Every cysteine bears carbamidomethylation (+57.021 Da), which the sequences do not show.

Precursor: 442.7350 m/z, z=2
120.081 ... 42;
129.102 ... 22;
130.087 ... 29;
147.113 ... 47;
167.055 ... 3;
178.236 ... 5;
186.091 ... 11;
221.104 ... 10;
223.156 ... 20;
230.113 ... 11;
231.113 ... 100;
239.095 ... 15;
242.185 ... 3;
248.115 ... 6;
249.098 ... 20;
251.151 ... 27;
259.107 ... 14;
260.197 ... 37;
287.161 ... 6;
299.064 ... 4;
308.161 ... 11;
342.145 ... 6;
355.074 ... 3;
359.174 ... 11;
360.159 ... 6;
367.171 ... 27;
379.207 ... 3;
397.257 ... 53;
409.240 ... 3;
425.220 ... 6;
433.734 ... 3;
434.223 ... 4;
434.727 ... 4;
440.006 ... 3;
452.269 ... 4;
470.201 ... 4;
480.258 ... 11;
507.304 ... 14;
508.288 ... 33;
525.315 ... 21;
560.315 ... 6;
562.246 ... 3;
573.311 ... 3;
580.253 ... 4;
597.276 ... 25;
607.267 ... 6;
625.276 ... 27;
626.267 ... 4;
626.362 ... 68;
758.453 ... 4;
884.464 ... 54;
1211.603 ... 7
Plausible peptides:
1. [-18.0106]-EFTQHIK, 70%
Measured neutral mass: 883.455 Da
Assigned peaks:
* 120.081 = immonium F
* 129.102 = y1-H2O+
* 130.087 = y1-NH3+
* 147.113 = y1+
* 223.156 = internal HI-CO
* 230.113 = internal TQ
* 231.113 = a2+
* 242.185 = y2-H2O+
* 251.151 = internal HI
* 259.107 = b2+
* 260.197 = y2+
* 342.145 = b3-H2O+
* 360.159 = b3+
* 367.171 = internal TQH
* 379.207 = internal QHI
* 397.257 = y3+
* 433.734 = parent-H2O++
* 434.223 = parent-NH3++
* 434.727 = parent-NH3++ isotope
* 470.201 = b4-H2O+
* 480.258 = internal TQHI
* 507.304 = y4-H2O+
* 508.288 = y4-NH3+
* 525.315 = y4+
* 597.276 = a5+
* 607.267 = b5-H2O+
* 625.276 = b5+
* 626.362 = y5+
* 884.464 = parent+

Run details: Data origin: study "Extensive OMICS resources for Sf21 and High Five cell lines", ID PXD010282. The study covers Spodoptera frugiperda and Trichoplusia ni. Peptides were generated by digestion with trypsin. Note that fragments of known charge are reported as if singly charged.